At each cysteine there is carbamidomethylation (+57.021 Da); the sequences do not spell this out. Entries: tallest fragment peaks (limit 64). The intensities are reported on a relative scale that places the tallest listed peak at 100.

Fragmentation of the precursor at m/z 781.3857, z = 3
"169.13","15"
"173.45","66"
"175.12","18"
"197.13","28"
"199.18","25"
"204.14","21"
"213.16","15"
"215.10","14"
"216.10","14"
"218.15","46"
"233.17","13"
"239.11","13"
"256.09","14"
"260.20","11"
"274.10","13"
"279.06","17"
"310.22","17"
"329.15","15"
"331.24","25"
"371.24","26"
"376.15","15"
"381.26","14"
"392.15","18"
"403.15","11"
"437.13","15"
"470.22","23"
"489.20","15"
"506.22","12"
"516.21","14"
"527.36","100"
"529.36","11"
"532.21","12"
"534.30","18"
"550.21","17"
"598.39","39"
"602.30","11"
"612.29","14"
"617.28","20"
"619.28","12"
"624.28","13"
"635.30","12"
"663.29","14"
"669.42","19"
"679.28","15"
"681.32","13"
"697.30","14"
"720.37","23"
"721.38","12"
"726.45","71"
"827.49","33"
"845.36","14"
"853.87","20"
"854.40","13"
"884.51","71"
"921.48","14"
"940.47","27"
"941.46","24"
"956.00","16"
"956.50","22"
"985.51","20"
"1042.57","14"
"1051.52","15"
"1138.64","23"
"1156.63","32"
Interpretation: GTDM(diox)LFITAGM(ox)GGGTGTGAAPVIAK
Conf.: 0.90
PTMs: dioxidation on M4 and oxidation on M11; Elemental formula: C99H164N26O35S2; Calculated monoisotopic mass: 2341.1294 Da; Precursor error: +2.5 ppm; Bond coverage: 14 of 24; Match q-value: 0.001; Protein match: Cell division protein FtsZ (ftsZ, D5RBA6)
Assignments: 169.13 is PV-CO internal; 197.13 is PV internal; 213.16 is VI internal; 216.10 is GGT internal; 218.15 is y2+; 256.09 is b3-H2O+; 274.10 is b3+; 279.06 is DM(diox) internal; 331.24 is y3+; 392.15 is DM(diox)L internal; 437.13 is b4+; 527.36 is y5+; 532.21 is b5-H2O+; 550.21 is b5+; 598.39 is y6+; 669.42 is y7+; 679.28 is b6-H2O+; 697.30 is b6+; 726.45 is y8+; 827.49 is y9+; 884.51 is y10+; 1042.57 is y12+; 1138.64 is y14-H2O+; 1156.63 is y14+

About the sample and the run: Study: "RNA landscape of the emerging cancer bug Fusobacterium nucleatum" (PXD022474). The biological material was derived from Fusobacterium nucleatum subsp. nucleatum ATCC 23726. Conditions of this sample: strain: ATCC 23726. enzyme=trypsin. The peptide ions were fragmented by HCD; the mass spectrometer was Orbitrap Fusion.